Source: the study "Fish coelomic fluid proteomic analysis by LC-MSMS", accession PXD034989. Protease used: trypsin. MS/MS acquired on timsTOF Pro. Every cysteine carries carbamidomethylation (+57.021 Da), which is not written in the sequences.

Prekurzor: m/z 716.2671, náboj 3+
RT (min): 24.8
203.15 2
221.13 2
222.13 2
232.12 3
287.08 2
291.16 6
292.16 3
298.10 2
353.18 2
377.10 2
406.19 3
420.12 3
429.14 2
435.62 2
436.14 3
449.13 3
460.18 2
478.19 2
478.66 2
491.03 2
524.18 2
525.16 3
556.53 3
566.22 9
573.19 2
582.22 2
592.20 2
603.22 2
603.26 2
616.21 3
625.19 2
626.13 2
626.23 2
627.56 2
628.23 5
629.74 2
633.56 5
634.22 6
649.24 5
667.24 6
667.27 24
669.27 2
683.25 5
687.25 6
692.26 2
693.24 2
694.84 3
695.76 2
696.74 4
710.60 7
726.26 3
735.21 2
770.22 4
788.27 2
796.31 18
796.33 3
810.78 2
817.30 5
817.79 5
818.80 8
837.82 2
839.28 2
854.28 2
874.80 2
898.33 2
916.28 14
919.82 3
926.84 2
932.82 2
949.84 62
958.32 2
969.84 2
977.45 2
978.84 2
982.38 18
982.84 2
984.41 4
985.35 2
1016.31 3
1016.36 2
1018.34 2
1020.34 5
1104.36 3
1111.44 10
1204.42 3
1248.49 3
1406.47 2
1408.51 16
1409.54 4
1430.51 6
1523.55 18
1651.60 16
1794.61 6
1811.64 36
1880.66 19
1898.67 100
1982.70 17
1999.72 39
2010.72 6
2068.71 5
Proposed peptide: FTSCQDCHEWETCDGSK (very strong, 99%)
PTMs: only the fixed ones
Calculated mass: 2145.7826 Da
Explained intensity: 68%
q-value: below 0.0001
Residues the ladder does not order: G15-K17
Matched peaks: 221.13 = a2; 291.16 = y3; 298.10 = internal CH; 406.19 = y4; 566.22 = y5; 633.56 = y15(3+); 667.24 = b10-18(2+); 667.27 = y6; 695.76 = y11-18(2+); 710.60 = precursor-17(3+); 796.31 = y7; 817.30 = y13-18(2+); 817.79 = y13-17(2+); 919.82 = b14-18(2+); 949.84 = y15(2+); 982.38 = y8; 1018.34 = b8-18; 1111.44 = y9; 1248.49 = y10; 1408.51 = y11; 1523.55 = y12; 1651.60 = y13; 1794.61 = y14-17; 1811.64 = y14; 1880.66 = y15-18; 1898.67 = y15; 1982.70 = b16-18; 1999.72 = y16